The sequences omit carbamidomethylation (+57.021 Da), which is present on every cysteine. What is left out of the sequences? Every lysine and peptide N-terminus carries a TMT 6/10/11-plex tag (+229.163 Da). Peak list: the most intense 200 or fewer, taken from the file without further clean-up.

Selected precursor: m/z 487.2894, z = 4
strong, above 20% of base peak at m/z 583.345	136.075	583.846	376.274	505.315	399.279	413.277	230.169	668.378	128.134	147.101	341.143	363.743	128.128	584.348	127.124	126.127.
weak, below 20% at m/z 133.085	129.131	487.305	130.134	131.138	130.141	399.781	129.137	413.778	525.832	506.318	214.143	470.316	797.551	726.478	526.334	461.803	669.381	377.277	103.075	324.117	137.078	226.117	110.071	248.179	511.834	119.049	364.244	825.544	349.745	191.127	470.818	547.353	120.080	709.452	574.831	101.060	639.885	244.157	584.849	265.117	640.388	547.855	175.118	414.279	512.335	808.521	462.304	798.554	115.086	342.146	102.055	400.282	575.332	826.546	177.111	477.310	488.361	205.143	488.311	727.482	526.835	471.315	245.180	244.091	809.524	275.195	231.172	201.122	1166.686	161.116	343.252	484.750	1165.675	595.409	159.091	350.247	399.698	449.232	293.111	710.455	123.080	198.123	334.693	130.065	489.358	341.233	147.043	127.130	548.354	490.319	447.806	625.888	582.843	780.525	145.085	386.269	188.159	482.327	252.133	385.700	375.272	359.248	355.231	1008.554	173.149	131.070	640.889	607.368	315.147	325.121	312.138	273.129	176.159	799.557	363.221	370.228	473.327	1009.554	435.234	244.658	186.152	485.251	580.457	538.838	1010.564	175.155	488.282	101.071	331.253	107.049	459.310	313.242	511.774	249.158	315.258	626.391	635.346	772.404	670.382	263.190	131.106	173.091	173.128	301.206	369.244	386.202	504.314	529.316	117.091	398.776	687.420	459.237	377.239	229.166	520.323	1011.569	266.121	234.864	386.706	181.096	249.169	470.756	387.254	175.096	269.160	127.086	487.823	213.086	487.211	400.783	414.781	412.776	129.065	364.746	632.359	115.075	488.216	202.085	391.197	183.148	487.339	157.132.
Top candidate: RILNVPQDLYEK (prob. 0.99)
Formula: C83[13C]8H150N20[15N]2O24
Theoretical neutral mass: 1945.1402 Da
Share of listed intensity explained: 71%
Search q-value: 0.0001
Protein: Acetyl-CoA carboxylase 1 (Acaca, Q5SWU9)
Residues: 276-287
Order not fixed by the main ion series: I2-N4
Interpreted peaks: b8++ = 583.345, immonium Y = 136.075, b8++ 13C = 583.846, y1 = 376.274, y2 = 505.315, b5++ = 413.277, intact tag = 230.169, y3 = 668.378, reporter ion = 128.134, int. PQD = 341.143, b4++ = 363.743, reporter ion = 128.128, b8++ 13C2 = 584.348, reporter ion = 127.124, reporter ion = 126.127, reporter ion = 129.131, y2-H2O = 487.305, reporter ion = 130.134, reporter ion = 131.138, reporter ion = 130.141, reporter ion = 129.137, b5++ 13C = 413.778, b7++ = 525.832, y2 13C = 506.318, a5 = 797.551, b4 = 726.478, b7++ 13C = 526.334, b6++ = 461.803, y3 13C = 669.381, y1 13C = 377.277, immonium Y 13C = 137.078, int. PQ = 226.117, b4++ 13C = 364.244, b5 = 825.544, b4-NH3 = 709.452, b8-NH3++ = 574.831, b9++ = 639.885, y2-H2O++ = 244.157, b8++ 13C3 = 584.849, int. YE-CO = 265.117, b9++ 13C = 640.388, b5++ 13C2 = 414.279, b5-NH3 = 808.521, b6++ 13C = 462.304, a5 13C = 798.554, int. PQD 13C = 342.146, immonium E = 102.055, b8-NH3++ 13C = 575.332, b5 13C = 826.546, b4 13C = 727.482, b7++ 13C2 = 526.835, int. QD = 244.091, b5-NH3 13C = 809.524, intact tag 13C = 231.172, b8 13C = 1166.686, b8 = 1165.675, b3-NH3 = 595.409, int. YE = 293.111, b4-NH3 13C = 710.455, int. PQ-CO = 198.123, y3++ = 334.693, reporter ion = 127.130, b1 = 386.269, b2-NH3 = 482.327, y1-NH3 = 359.248, b4-NH3++ = 355.231, b9++ 13C2 = 640.889, a5 13C2 = 799.557, y2-H2O++ 13C = 244.658, immonium Q = 101.071, y3 13C2 = 670.382, int. YE-CO 13C = 266.121, b5++ 13C3 = 414.781, b4++ 13C2 = 364.746

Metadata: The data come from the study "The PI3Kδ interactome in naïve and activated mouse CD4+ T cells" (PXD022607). Organism(s): Mus musculus. Sample conditions: material: CD4+ T cell blasts; extract: streptavidin affinity purification; mixed: p110δ-AviTag vs control pull-down, unstimulated vs TCR-stimulated. Protease for the digest: trypsin. Note that the data were acquired on Q Exactive Plus with HCD fragmentation.